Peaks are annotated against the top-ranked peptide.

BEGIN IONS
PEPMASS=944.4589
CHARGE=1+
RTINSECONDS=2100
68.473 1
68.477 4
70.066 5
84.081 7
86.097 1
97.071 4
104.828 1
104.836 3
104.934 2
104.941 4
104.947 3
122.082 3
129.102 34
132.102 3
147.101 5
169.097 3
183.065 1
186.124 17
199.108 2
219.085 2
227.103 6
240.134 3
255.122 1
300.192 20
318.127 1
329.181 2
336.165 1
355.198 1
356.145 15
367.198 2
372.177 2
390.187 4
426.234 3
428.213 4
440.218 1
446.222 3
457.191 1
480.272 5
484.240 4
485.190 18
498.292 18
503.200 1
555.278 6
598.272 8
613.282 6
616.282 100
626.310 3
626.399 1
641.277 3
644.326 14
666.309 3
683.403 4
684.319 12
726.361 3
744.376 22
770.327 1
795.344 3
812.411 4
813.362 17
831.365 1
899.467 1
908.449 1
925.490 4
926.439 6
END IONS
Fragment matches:
- y1+, 132.102
- y3+, 390.187
- y5+, 616.282
- y6+, 744.376
- b3+, 329.181
- b4+, 426.234
- b5+, 555.278
- b6+, 684.319
- b7+, 813.362
- y3-H2O+, 372.177
- y5-H2O+, 598.272
- y6-H2O+, 726.361
- b6-H2O+, 666.309
- b7-H2O+, 795.344
- prec-H2O+, 926.439
- int(PE-CO), 199.108
- int(PE), 227.103
- int(EKP), 355.198
- int(PEE), 356.145
- int(EKPE), 484.240
- int(PEEE), 485.190
- imm. P, 70.066
- imm. K-NH3, 84.081
- imm. L/I, 86.097
Candidates: {"AEKPEEEL": "99%"}
Modifications: none | Calculated monoisotopic mass: 943.4498 Da | Error: +1.9 ppm | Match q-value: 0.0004 | Protein match: Mitochondrial import receptor subunit TOM22 homolog (TOMM22, Q9NS69) | Organism: Homo sapiens | Neutral mass: 943.452 Da | Residues the ladder does not order: A1-E2

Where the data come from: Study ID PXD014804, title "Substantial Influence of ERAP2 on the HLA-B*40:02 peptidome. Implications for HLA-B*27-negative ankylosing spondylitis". The sample originates from Homo sapiens. Experimental condition: strain: HMy2.C1R transfected with HLA-B*40:02; material: B lymphoblastoid cells; extract: HLA class I-bound peptides (W6/32 immunoaffinity, acid elution). Sample preparation did not include digestion with a protease. Setup: Q Exactive, HCD.